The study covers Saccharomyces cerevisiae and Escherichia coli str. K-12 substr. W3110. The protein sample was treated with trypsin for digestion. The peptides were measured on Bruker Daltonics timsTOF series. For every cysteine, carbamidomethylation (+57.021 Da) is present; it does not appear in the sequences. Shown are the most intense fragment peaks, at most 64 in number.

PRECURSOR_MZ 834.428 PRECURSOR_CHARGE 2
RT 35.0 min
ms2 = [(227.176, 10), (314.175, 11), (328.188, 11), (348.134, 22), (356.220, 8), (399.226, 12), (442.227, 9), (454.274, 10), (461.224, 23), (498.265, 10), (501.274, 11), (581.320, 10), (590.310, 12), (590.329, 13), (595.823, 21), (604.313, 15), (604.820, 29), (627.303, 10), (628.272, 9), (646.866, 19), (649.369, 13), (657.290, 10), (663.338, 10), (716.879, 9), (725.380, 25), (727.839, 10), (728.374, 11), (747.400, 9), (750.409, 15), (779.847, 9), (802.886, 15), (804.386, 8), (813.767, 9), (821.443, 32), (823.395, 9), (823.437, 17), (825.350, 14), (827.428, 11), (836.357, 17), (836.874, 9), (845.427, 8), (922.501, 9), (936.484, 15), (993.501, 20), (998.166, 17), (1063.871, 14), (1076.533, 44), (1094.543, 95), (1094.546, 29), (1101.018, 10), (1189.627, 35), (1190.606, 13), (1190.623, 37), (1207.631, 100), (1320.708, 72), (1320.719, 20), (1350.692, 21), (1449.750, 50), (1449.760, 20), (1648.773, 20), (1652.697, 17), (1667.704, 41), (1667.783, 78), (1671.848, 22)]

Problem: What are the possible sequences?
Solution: {"AVVELHTADGTLIEAE": "firm, 99%"}

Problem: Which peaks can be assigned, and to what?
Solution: 348.13 (y3); 461.22 (y4); 399.23 (b4); 649.37 (b6); 750.41 (b7); 821.44 (b8); 936.48 (b9); 993.50 (b10); 1094.55 (b11); 1207.63 (b12); 604.31 (b12^2+); 1320.72 (b13); 1449.76 (b14); 725.38 (b14^2+); 1076.53 (b11-H2O); 1189.63 (b12-H2O); 328.19 (internal VVE); 356.22 (internal LIE); 1190.62 (b12-H2O 13C)

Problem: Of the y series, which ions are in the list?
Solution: y3 and y4.

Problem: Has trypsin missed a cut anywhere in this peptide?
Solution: None.

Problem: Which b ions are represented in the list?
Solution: b4, b6, b7, b8, b9, b10, b11, b12, b13 and b14.

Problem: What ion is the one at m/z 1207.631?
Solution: The peak at m/z 1207.631 belongs to b12, i.e. the first 12 residues (AVVELHTADGTL), charge 1+.